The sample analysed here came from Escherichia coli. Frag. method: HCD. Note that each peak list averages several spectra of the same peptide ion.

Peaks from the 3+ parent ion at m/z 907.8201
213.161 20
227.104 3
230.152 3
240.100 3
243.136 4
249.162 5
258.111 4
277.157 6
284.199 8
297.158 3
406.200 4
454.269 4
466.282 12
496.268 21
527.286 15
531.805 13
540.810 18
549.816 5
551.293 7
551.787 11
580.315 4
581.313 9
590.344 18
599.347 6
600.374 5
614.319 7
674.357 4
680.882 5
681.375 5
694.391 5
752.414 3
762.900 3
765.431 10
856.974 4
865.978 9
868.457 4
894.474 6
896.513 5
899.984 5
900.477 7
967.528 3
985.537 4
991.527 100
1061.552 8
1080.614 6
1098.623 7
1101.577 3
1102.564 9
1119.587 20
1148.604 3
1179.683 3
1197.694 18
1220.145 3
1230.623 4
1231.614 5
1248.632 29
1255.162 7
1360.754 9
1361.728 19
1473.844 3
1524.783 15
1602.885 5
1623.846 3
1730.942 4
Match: VIASTKPAQTTVYLEQPEAIDYKR
Estimated probability: 99%
Other possibilities: none close
Modified residues: none
Elemental formula: C122H197N31O39
Calculated mass: 2720.4385 Da
Matched intensity: 86%
Bonds covered: 14 of 23
What each peak is:
213.161 20 b2
227.104 3 internal PE
230.152 3 internal TK
240.100 3 internal EQ-H2O
243.136 4 internal LE
249.162 5 internal YL-CO
258.111 4 internal EQ
277.157 6 internal YL
284.199 8 b3
297.158 3 internal PAQ
406.200 4 internal YLE
454.269 4 b5-H2O
466.282 12 y3
496.268 21 y8++
527.286 15 ?
531.805 13 ?
540.810 18 b11-H2O++
549.816 5 b11++
551.293 7 y9-H2O++
551.787 11 y9-NH3++
580.315 4 ?
581.313 9 y4
590.344 18 b12-H2O++
599.347 6 b12++
600.374 5 b6
614.319 7 ?
674.357 4 ?
680.882 5 b13++
681.375 5 b13++ iso1
694.391 5 y5
752.414 3 ?
762.900 3 y12++
765.431 10 y6
856.974 4 b16-H2O++
865.978 9 b16++
868.457 4 ?
894.474 6 y7
896.513 5 ?
899.984 5 ?
900.477 7 ?
967.528 3 ?
985.537 4 ?
991.527 100 y8
1061.552 8 y18++
1080.614 6 b11-H2O
1098.623 7 b11
1101.577 3 y9-H2O
1102.564 9 y9-NH3
1119.587 20 y9
1148.604 3 ?
1179.683 3 b12-H2O
1197.694 18 b12
1220.145 3 ?
1230.623 4 y10-H2O
1231.614 5 y10-NH3
1248.632 29 y10
1255.162 7 y22++
1360.754 9 b13
1361.728 19 y11
1473.844 3 b14
1524.783 15 y12
1602.885 5 b15
1623.846 3 y13
1730.942 4 b16